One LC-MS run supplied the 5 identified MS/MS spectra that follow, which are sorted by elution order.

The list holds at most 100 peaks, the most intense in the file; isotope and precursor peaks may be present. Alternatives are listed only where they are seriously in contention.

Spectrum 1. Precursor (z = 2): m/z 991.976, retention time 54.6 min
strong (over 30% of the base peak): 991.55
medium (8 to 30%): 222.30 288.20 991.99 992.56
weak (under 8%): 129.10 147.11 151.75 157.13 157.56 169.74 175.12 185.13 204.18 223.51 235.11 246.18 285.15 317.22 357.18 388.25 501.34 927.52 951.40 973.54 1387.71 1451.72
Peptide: ALGDSSPSQAM(+15.99)QEYIAAVK isolated at M+1
Confidence: 0.90
Fragment matches: y1-H2O+ 129.10, y1+ 147.11, a2+ 157.13, b2+ 185.13, y2+ 246.18, y3+ 317.22, b4+ 357.18, y4+ 388.25, y5+ 501.34, y13-CH4SO+ 1387.71, y13+ 1451.72

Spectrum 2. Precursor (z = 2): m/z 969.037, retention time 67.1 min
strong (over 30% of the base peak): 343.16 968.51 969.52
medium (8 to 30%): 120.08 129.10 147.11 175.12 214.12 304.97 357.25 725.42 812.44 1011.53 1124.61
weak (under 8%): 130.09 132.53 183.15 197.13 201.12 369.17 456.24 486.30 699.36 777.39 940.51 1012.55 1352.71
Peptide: VNEIKDILAQSPAAEPLK isolated at M+1
Confidence: 0.99
Fragment matches: y1-H2O+ 129.10, y1-NH3+ 130.09, y1+ 147.11, b2+ 214.12, b3+ 343.16, y3+ 357.25, PAAE internal 369.17, b4+ 456.24, b6+ 699.36, y7+ 725.42, b7+ 812.44, y9+ 940.51, y10+ 1011.53, b10+ 1124.61, y13+ 1352.71

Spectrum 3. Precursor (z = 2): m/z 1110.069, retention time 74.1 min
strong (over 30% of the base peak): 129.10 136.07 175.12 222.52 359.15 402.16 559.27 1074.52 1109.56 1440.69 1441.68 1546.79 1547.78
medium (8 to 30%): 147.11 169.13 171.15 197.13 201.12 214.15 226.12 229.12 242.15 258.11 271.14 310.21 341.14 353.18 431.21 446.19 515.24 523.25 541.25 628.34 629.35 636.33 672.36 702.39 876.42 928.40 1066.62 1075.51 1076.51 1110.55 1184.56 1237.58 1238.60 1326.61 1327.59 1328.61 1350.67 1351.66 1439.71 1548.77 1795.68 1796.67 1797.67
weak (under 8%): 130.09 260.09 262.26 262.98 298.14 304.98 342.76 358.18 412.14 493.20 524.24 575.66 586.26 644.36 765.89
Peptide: LSTEQIPVLYPTC(+57.02)NIENVK isolated at M+1
Confidence: 0.99
Fragment matches: y1-H2O+ 129.10, y1-NH3+ 130.09, Imm-Y 136.07, y1+ 147.11, b2+ 201.12, IPV internal 310.21, TEQ-H2O internal 341.14, TEQ internal 359.15, b4+ 431.21, STEQ internal 446.19, b5-H2O+ 541.25, b5+ 559.27, PTC(+57.02)NI internal 586.26, a6+ 644.36, b6+ 672.36, y7+ 876.42, y9+ 1074.52, y9+ isotope 1075.51, y10+ 1237.58, y11+ 1350.67, y11+ isotope 1351.66, y13+ 1546.79, y13+ isotope 1547.78, y13+ 2nd isotope 1548.77

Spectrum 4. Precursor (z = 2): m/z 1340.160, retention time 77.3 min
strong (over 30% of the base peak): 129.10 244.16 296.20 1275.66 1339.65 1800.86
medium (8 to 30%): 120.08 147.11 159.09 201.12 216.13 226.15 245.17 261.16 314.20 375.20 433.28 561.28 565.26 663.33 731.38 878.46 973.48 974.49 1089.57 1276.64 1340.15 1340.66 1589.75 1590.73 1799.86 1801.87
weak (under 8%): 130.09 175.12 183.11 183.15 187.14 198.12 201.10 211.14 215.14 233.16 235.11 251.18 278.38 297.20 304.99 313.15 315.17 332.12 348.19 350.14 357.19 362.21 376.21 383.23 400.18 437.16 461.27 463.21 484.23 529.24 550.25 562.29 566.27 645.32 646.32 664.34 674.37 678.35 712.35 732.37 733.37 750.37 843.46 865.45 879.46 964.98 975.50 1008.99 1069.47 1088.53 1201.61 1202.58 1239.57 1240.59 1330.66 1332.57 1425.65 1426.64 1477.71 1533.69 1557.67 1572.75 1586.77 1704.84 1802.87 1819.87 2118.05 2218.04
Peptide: VTLFSDSKPLGSEDIDNQGLWMPK isolated at M+2
Confidence: 0.98
Fragment matches: Imm-F 120.08, y1-H2O+ 129.10, y1-NH3+ 130.09, y1+ 147.11, Imm-W 159.09, b2-H2O+ 183.11, PL-CO internal 183.15, TL-CO internal 187.14, SK-H2O internal 198.12, b2+ 201.12, PL internal 211.14, TL internal 215.14, SK internal 216.13, y2-H2O+ 226.15, LF-CO internal 233.16, FS internal 235.11, y2+ 244.16, y2+ isotope 245.17, LF internal 261.16, b3-H2O+ 296.20, b3-H2O+ isotope 297.20, b3+ 314.20, LFS internal 348.19, y3-H2O+ 357.19, TLF internal 362.21, y3+ 375.20, y3+ isotope 376.21, a4+ 433.28, FSDS internal 437.16, b4+ 461.27, LFSD internal 463.21, y4+ 561.28, y4+ isotope 562.29, b6-H2O+ 645.32, b6-H2O+ isotope 646.32, b6+ 663.33, y5+ 674.37, y6+ 731.38, b7-H2O+ 732.37, b7-H2O+ isotope 733.37, b7+ 750.37, b8+ 878.46, b8+ isotope 879.46, b18-H2O++ 964.98, y8+ 973.48, y8+ isotope 974.49, y8+ 2nd isotope 975.50, y9+ 1088.53, y10+ 1201.61, precursor-NH3++ 1330.66, b15-NH3+ 1572.75, y14+ 1589.75, b16+ 1704.84, y16+ 1799.86, b17-H2O+ 1800.86, b17-H2O+ isotope 1801.87, b17-H2O+ 2nd isotope 1802.87

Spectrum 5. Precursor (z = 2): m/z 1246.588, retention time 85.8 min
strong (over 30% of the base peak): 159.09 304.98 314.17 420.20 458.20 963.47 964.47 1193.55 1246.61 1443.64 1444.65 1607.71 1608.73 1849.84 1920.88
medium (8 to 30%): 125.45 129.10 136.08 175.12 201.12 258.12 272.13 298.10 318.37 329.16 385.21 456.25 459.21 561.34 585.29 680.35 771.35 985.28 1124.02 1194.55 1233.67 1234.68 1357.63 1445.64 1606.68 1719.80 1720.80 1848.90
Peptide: WAAELAELYSYTEGPEFLMNR isolated at M+2
Confidence: 0.90
Fragment matches: Imm-Y 136.08, Imm-W 159.09, y1+ 175.12, b2+ 258.12, AEL internal 314.17, b3+ 329.16, AAEL internal 385.21, y3+ 420.20, b4+ 458.20, b4+ isotope 459.21, y5+ 680.35, b7+ 771.35, y8+ 963.47, y8+ isotope 964.47, y10+ 1193.55, y10+ isotope 1194.55, y12+ 1443.64, y12+ isotope 1444.65, y14+ 1719.80, y14+ isotope 1720.80

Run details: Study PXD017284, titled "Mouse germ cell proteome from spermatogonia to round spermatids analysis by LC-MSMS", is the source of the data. Sample species: Mus musculus. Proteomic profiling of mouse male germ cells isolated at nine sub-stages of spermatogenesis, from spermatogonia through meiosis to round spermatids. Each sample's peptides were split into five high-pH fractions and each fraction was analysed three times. Sample conditions: material: male germ cells; fraction: fraction 3. Proteins were proteolysed with trypsin. The instrument in this experiment was Q Exactive HF; ions were fragmented by HCD.